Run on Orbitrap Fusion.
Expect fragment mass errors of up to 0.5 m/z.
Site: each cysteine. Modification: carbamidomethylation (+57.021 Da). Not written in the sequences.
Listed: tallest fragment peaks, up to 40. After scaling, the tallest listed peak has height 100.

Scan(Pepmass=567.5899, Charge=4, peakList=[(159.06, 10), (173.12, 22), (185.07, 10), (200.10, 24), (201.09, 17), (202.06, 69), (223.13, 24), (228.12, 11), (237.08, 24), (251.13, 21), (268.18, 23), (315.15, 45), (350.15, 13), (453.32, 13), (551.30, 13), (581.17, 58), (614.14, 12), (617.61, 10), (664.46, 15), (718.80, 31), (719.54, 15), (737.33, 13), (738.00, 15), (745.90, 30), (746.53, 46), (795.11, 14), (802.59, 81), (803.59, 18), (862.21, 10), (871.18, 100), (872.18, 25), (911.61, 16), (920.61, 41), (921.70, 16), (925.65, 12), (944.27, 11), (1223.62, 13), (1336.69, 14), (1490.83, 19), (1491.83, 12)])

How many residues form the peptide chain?
Residues: 20.

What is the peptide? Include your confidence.
ISNIVHISNLVR[+10.0083]PFTLGQLK[+8.0142] 0.99

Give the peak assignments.
| m/z | ion |
|---|---|
| 173.12 | a2 |
| 251.13 | y2-NH3 |
| 268.18 | y2 |
| 315.15 | b3 |
| 453.32 | y4 |
| 581.17 | y15^3 |
| 614.14 | y16^3 |
| 664.46 | b6 |
| 745.90 | y13^2 |
| 802.59 | y14^2 |
| 862.21 | y15-H2O^2 |
| 871.18 | y15^2 |
| 911.61 | y8 |
| 920.61 | y16^2 |
| 1490.83 | y13 |
| 1491.83 | y13 13C |